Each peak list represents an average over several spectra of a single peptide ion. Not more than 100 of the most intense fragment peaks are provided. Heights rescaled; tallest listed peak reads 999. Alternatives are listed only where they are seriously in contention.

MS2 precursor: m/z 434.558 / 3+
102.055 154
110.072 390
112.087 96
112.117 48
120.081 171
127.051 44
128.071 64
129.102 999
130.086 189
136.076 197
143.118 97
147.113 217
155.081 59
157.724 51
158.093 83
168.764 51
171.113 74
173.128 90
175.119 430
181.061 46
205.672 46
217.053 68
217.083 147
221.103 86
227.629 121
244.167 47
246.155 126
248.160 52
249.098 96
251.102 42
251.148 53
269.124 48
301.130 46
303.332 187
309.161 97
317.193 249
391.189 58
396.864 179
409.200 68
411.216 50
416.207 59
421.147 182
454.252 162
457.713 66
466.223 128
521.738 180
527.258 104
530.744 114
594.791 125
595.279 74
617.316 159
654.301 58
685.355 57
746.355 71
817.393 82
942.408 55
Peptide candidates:
1) LKENAEYHAAR (prob. 0.99)
Modifications: none; Backbone bonds with an ion: 10 of 10; Species: Escherichia coli
Identified fragments: {"175.119": "y(1)", "110.072": "imm H", "317.193": "y(3)", "136.076": "imm Y", "521.738": "y(9)-H2O++", "396.864": "y(10)+++", "454.252": "y(4)", "617.316": "y(5)", "102.055": "imm E", "466.223": "y(8)++", "246.155": "y(2)", "594.791": "y(10)++", "227.629": "y(4)++", "530.744": "y(9)++", "309.161": "y(5)++", "112.087": "imm R-NH3", "158.093": "y(1)-NH3", "817.393": "y(7)", "746.355": "y(6)", "409.200": "y(7)++", "457.713": "y(8)-NH3++", "685.355": "b(6)", "301.130": "internal YH"}

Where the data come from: The sample analysed here came from Escherichia coli. Fragmentation was done with HCD.